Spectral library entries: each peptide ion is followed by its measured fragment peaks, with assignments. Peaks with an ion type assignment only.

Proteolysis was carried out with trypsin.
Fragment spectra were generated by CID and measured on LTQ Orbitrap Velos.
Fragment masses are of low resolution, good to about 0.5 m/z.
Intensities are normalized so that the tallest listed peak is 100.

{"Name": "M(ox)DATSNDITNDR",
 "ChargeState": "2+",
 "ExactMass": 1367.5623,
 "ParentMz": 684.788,
 "mzs": [263.0, 290.2, 334.0, 404.1, 417.1, 435.2, 504.2, 505.3, 506.3, 618.3, 619.5, 675.6, 733.4, 751.3, 829.4, 847.3, 848.5, 934.4, 935.4, 1035.5, 1036.4, 1106.5, 1107.5],
 "intensities": [25, 10, 24, 18, 18, 18, 19, 100, 13, 34, 17, 95, 30, 11, 13, 57, 11, 96, 35, 90, 37, 43, 12],
 "ion": ["b2", "y2", "b3", "y3", "b4-H2O", "b4", "b5-H2O", "y4", "y4 iso1", "y5", "y5 iso1", "p-H2O²⁺", "y6", "b7", "y7-H2O", "y7", "y7 iso1", "y8", "y8 iso1", "y9", "y9 iso1", "y10", "y10 iso1"]}
Match probability: 0.99

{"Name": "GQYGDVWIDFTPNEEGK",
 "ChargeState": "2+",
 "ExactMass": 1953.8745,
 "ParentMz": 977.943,
 "mzs": [592.4, 602.3, 603.3, 620.2, 673.3, 674.3, 774.4, 806.3, 885.4, 901.4, 919.3, 920.1, 921.4, 922.5, 1018.4, 1036.5, 1037.5, 1149.6, 1150.6, 1181.5, 1282.7, 1335.5, 1336.5, 1434.7, 1606.7],
 "intensities": [8, 9, 10, 18, 78, 12, 35, 25, 25, 14, 32, 8, 25, 9, 12, 100, 42, 65, 23, 25, 17, 94, 43, 17, 10],
 "ion": ["a6", "b6-H2O", "b6-NH3", "b6", "y6", "y6 iso1", "y7", "b7", "y15²⁺", "b8-H2O", "b8", "b8 iso1", "y8", "y8 iso1", "y9-H2O", "y9", "y9 iso1", "y10", "y10 iso1", "b10", "b11", "y11", "y11 iso1", "y12", "y14"]}
Match probability: 0.99

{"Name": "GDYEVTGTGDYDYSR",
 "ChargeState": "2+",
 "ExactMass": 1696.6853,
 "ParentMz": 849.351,
 "mzs": [447.2, 465.1, 540.2, 546.2, 564.1, 565.3, 647.2, 665.3, 666.3, 703.2, 722.3, 805.4, 806.4, 823.5, 875.2, 976.3, 977.5, 1033.4, 1034.3, 1134.4, 1135.4, 1233.6, 1234.5, 1436.5],
 "intensities": [13, 18, 11, 16, 36, 8, 13, 25, 11, 21, 10, 31, 18, 23, 72, 32, 20, 76, 50, 100, 70, 23, 19, 9],
 "ion": ["b4-H2O", "b4", "y4", "b5-H2O", "b5", "b5 iso1", "b6-H2O", "b6", "b6 iso1", "y5", "b7", "b8-H2O", "b8-H2O iso1", "b8", "y7", "y8", "y8 iso1", "y9", "y9 iso1", "y10", "y10 iso1", "y11", "y11 iso1", "b13"]}
Match probability: 0.99

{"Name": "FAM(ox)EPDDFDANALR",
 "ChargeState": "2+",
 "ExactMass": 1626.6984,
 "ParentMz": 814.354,
 "mzs": [366.1, 467.2, 473.3, 495.2, 496.2, 544.3, 545.3, 567.2, 659.3, 660.2, 705.4, 806.4, 921.4, 951.4, 969.3, 1036.5, 1066.3, 1084.4, 1085.5, 1133.4, 1134.4, 1244.5, 1262.4, 1263.4, 1340.5, 1453.6, 1454.6],
 "intensities": [4, 2, 4, 17, 4, 17, 2, 6, 11, 4, 17, 7, 5, 2, 4, 4, 2, 4, 3, 100, 41, 4, 14, 8, 2, 2, 2],
 "ion": ["b3", "a4", "y4", "b4", "b4 iso1", "y5", "y5 iso1", "y10²⁺", "y6", "y6 iso1", "y12²⁺", "y7", "y8", "b8-H2O", "b8", "y9", "b9-H2O", "b9", "b9 iso1", "y10", "y10 iso1", "y11-H2O", "y11", "y11 iso1", "b12", "b13", "b13 iso1"]}
Match probability: 0.99